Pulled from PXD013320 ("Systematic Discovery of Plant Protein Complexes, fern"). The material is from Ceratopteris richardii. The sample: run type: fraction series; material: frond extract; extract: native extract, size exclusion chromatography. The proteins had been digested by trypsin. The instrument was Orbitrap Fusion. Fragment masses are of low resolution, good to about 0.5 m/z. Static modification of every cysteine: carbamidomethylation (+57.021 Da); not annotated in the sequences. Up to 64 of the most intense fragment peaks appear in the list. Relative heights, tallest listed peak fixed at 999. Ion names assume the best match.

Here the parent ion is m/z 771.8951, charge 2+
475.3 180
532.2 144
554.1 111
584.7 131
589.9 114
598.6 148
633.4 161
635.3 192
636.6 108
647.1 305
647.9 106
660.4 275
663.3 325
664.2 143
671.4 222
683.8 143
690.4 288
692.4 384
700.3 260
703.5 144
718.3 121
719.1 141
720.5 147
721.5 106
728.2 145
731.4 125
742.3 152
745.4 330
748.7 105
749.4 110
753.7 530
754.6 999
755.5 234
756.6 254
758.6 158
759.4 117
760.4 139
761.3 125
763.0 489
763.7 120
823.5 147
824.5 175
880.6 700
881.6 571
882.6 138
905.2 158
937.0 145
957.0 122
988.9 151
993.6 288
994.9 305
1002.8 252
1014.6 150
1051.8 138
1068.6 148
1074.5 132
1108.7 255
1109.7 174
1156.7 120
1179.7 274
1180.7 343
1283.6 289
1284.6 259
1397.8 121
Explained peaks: 475.3 y4, 660.4 y6, 823.5 y7, 880.6 y8, 993.6 y9, 1108.7 y10, 1179.7 y11, 647.1 y12^2+, 663.3 b6, 720.5 b7, 1068.6 b10, 1283.6 b12, 635.3 a6, 763.0 precursor-18^2+, 664.2 b6 M+1, 1109.7 y10 M+1, 1284.6 b12 M+1
Proposed peptides:
#1 SYLADIGYNASQIK (firm)
Elemental formula: C69H107N17O23; Calculated mass: 1541.7726 Da; Precursor error: +2.0 ppm; Share of listed intensity explained: 33%; Backbone bonds with an ion: 9 of 13; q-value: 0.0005; Order not fixed by the main ion series: S1-Y2, N9-A10, S11-Q12, I13-K14